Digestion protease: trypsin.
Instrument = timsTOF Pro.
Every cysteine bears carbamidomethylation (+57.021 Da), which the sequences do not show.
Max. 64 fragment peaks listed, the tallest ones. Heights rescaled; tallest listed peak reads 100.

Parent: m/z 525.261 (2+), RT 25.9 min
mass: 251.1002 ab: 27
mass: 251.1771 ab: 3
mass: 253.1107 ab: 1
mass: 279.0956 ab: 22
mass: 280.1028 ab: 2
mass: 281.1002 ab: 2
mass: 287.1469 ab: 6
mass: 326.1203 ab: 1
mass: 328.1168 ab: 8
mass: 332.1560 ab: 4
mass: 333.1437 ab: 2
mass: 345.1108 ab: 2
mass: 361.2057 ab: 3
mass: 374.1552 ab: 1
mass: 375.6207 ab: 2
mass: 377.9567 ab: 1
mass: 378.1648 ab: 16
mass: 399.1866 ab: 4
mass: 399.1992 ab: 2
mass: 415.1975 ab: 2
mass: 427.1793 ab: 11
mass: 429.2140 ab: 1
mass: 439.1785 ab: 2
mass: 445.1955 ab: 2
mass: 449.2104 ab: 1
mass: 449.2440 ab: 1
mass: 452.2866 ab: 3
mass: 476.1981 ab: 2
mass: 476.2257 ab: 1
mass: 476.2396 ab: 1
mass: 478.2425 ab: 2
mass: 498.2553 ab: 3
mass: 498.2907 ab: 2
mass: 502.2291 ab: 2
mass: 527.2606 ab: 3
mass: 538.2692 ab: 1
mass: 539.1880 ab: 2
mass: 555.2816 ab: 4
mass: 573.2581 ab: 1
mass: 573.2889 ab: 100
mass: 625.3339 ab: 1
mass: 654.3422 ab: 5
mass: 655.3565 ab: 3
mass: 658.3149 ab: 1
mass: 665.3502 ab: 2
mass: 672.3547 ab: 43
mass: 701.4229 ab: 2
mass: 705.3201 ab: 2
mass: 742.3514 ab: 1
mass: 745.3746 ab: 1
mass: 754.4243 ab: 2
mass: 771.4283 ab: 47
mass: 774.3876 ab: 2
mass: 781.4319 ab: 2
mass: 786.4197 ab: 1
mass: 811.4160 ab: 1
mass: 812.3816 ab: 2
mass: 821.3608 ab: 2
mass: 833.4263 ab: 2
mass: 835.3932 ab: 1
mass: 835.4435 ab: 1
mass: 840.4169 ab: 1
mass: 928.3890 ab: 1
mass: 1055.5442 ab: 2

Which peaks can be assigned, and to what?
y3 +DVK (361.2057); y4 +D (476.2396); y5 +P (573.2889); y5++ (287.1469); y6 +V (672.3547); y7 +V (771.4283); b2 +DY (279.0956); b3 +V (378.1648); y5-H2O (555.2816); y6-H2O (654.3422); a2 (251.1002); int. VPDD (427.1793)

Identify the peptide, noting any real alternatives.
DYVVPDDVK (99%)

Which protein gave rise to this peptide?
MoxR-like ATPase (CCNA_00601, A0A0H3C7C5), residues 276 to 284.

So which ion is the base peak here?
m/z 573.2889 is y5: the last 5 residues (PDDVK), charge 1+.